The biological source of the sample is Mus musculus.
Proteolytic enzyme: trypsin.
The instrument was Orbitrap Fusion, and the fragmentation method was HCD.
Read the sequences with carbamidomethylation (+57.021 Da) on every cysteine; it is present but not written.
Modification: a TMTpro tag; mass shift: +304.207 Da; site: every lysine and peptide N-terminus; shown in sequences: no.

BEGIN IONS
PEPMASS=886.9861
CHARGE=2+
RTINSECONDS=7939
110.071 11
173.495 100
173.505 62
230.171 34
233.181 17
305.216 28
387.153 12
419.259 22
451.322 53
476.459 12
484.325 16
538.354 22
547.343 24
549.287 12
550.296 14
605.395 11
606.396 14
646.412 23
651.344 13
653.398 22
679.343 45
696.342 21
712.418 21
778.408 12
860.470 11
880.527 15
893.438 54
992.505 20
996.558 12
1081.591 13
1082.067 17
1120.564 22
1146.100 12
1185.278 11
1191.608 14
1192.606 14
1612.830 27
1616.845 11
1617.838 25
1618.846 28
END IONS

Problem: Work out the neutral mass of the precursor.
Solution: Take the m/z, subtract 1.00728, multiply what remains by 2, and you get 1771.958 Da.

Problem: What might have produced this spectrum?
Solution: {"NMEVDVQAMK": "probable"}

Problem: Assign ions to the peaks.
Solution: 451.322 y1+ +K, 653.398 y3+ +AM, 880.527 y5+ +VQ, 419.259 b1+ +N, 550.296 b2+ +M, 679.343 b3+ +E, 778.408 b4+ +V, 893.438 b5+ +D, 992.505 b6+ +V, 1120.564 b7+ +Q, 1191.608 b8+ +A, 651.344 a3+, 305.216 intact tag, 1192.606 b8+ iso1